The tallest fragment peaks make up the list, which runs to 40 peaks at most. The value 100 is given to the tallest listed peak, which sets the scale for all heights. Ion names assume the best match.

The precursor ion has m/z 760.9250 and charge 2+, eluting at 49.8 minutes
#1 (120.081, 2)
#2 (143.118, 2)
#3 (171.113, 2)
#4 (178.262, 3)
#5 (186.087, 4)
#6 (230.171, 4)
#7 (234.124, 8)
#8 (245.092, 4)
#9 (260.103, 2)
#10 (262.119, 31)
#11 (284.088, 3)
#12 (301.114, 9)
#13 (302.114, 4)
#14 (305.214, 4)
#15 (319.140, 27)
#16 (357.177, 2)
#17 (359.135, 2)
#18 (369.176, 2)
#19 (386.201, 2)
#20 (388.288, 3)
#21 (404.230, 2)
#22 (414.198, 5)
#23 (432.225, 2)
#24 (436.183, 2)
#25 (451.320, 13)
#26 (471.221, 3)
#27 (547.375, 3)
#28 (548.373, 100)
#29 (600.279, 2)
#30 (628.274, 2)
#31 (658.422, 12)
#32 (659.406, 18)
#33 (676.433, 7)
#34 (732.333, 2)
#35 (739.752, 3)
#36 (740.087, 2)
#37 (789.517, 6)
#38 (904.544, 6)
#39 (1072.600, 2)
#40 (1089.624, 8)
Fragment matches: 548.37 -> y2 | 262.12 -> b2 | 319.14 -> b3 | 659.41 -> y3-NH3 | 451.32 -> y1 | 658.42 -> y3-H2O | 301.11 -> internal GQD | 1089.62 -> y7 | 234.12 -> a2 | 676.43 -> y3 | 789.52 -> y4 | 904.54 -> y5 | 414.20 -> internal IGQD | 245.09 -> b2-NH3 | 302.11 -> b3-NH3 | 305.21 -> tag ion | 186.09 -> internal GQ | 120.08 -> immonium F | 432.23 -> b4 | 404.23 -> a4 | 171.11 -> internal GI | 143.12 -> internal GI-CO | 732.33 -> b7 | 357.18 -> internal QDI | 1072.60 -> y7-NH3 | 600.28 -> b6-NH3
ID: NFGIGQDIQPK(+304.21)
Certainty: secure
Modified residues: a TMTpro tag on K11
Elemental formula: C62[13C]7H110N16[15N]2O20
Explained intensity: 89%
Bond coverage: 8 of 10
Protein: Large ribosomal subunit protein eL8 (Rpl7a, P12970)
Location: 38-48
Organism: Mus musculus

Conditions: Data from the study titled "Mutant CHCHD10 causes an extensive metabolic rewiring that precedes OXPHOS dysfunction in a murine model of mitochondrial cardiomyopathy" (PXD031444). Sample origin: Mus musculus. Heart tissue was minced, homogenized and lysed in 9 M urea, 50 mM Tris pH 8 with phosphatase and protease inhibitors. LC-MS/MS was run on an Orbitrap Fusion Lumos. The sample: material: heart. The digest was prepared with trypsin. Instrument: Orbitrap Fusion Lumos, HCD.